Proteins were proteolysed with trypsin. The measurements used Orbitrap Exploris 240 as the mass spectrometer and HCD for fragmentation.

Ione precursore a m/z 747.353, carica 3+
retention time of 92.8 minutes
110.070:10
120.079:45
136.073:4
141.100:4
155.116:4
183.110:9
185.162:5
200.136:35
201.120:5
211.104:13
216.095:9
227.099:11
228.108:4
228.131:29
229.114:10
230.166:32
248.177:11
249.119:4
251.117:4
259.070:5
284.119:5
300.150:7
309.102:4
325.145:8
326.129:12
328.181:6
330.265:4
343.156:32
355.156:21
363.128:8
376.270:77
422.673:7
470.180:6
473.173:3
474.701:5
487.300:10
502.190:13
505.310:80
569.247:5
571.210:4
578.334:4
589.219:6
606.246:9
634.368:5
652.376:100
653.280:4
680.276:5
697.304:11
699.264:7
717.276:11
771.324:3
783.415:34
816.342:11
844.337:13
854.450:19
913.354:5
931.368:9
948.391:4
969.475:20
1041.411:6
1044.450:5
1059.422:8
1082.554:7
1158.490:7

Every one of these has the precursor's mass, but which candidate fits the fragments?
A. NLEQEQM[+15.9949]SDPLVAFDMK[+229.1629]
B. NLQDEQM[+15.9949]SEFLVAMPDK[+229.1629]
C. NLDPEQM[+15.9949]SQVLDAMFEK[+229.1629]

Answer: C
b and y ions matched: 2 for A, 2 for B and 14 for C.

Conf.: 99%
Fragment ions: imm(F) = 120.079; a2 = 200.136; LD-CO internal = 201.120; b2-NH3 = 211.104; SQ internal = 216.095; PE internal = 227.099; b2 = 228.131; LD internal = 229.114; whole tag = 230.166; LDA internal = 300.150; b3-H2O = 325.145; b3-NH3 = 326.129; VLD internal = 328.181; b3 = 343.156; PEQ internal = 355.156; QM[+15.9949]S internal = 363.128; y1 = 376.270; DPEQ internal = 470.180; y2-H2O = 487.300; PEQM[+15.9949] internal = 502.190; y2 = 505.310; b5 = 569.247; PEQM[+15.9949]S internal = 589.219; y3-H2O = 634.368; y3 = 652.376; b6-NH3 = 680.276; b6 = 697.304; PEQM[+15.9949]SQ internal = 717.276; y4 = 783.415; a7 = 816.342; b7 = 844.337; y5 = 854.450; b8-H2O = 913.354; b8 = 931.368; y6 = 969.475; b9-H2O = 1041.411; b9 = 1059.422; y7 = 1082.554; b10 = 1158.490